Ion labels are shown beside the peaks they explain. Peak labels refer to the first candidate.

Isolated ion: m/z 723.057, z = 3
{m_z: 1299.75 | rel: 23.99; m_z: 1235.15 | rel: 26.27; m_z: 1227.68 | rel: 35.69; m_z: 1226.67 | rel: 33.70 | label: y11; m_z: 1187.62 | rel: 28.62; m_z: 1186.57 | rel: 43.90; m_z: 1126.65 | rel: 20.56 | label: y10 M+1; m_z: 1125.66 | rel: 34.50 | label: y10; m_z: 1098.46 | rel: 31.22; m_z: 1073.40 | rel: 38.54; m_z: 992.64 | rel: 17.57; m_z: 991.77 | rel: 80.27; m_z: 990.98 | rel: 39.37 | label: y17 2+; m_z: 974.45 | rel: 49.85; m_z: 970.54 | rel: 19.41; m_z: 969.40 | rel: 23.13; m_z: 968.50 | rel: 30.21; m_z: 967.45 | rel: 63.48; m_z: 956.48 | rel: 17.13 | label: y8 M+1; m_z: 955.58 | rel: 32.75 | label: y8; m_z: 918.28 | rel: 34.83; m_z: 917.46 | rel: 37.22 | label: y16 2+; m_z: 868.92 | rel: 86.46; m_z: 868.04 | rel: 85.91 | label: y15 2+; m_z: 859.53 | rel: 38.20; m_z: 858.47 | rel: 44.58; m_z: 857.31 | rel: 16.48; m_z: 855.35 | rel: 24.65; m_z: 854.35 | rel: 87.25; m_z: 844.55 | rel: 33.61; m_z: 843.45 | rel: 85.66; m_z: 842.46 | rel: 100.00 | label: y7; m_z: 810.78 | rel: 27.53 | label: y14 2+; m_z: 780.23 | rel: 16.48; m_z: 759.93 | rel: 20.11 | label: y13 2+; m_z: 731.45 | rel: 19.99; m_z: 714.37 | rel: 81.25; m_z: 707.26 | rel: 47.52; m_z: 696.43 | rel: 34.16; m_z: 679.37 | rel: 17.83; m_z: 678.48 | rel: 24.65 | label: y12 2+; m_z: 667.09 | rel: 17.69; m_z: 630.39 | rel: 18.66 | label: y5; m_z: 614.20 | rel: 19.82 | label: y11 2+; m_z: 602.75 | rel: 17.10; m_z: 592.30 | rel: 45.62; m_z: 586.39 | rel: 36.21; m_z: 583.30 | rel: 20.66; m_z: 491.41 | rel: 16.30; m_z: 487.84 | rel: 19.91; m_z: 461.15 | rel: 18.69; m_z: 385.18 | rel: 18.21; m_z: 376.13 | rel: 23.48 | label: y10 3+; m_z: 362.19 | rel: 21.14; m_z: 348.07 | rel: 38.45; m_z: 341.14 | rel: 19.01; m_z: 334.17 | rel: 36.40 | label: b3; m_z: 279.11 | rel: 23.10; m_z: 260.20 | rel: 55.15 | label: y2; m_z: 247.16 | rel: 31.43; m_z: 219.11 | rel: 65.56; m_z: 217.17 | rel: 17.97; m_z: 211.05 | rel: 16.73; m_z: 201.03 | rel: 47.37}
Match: SVFVDTYETGLIPDKEILK
Reliability: 0.99
Runners-up: none
Elemental formula: C100H159N21O32; Theoretical neutral mass: 2166.1460 Da; Bonds covered: 12 of 18; Neutral mass: 2166.149 Da

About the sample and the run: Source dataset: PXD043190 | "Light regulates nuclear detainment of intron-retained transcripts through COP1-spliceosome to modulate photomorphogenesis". Origin (species): Arabidopsis thaliana. The study asks how light and the E3 ligase COP1 control intron retention and nuclear detainment of intron-retained transcripts through the spliceosome during Arabidopsis seedling photomorphogenesis. For this proteomics part, tagged dominant cop1-6 suppressor proteins (DCS1–DCS6) were immunoprecipitated from overexpression lines, and co-purified proteins were identified to define the DCS interactomes and their links to the spliceosome. The sample: genotype: DCS5 overexpression (YFP tag); treatment: immunoprecipitation bait DCS5 (YFP tag). Proteolytic enzyme: trypsin. The peptide ions were fragmented by HCD; the mass spectrometer was Orbitrap Fusion. Fragment tolerance: 0.5 m/z.